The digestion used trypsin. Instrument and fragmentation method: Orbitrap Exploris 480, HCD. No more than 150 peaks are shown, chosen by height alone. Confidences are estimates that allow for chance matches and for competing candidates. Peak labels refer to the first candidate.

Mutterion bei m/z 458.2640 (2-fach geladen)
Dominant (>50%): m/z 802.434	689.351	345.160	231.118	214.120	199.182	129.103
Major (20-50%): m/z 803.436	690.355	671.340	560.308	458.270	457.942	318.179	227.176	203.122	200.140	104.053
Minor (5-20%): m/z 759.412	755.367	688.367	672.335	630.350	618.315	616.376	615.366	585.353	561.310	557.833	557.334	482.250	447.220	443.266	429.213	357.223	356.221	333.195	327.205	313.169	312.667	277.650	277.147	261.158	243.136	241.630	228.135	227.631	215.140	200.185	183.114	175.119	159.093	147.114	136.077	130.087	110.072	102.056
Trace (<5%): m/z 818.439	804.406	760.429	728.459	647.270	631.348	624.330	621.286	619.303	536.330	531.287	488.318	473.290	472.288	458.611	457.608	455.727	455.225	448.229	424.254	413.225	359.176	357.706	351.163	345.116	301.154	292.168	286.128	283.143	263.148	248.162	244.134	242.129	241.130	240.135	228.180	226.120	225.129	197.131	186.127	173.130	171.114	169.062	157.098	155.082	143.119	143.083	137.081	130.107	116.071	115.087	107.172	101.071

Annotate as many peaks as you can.
mz,ion
102.056,immonium E
129.103,y1-18
130.087,y1-17
130.107,y1-18+i
147.114,y1
199.182,a2
200.185,a2+i
227.176,b2
228.180,b2+i
244.134,y2-17
261.158,y2
301.154,y3-17
318.179,y3
356.221,b3
429.213,y4-18
447.220,y4
560.308,y5
561.310,y5+i
671.340,y6-18
689.351,y6
690.355,y6+i
802.434,y7
803.436,y7+i

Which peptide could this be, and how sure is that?
ILEIEGNK (prob. 99%)
Likely co-fragmented peptide: RTSHAAMPGMWK, 3+, precursor 458.23. Ions: y2 333.195, b4 482.250, y5 618.315, b6 624.330, b7 755.367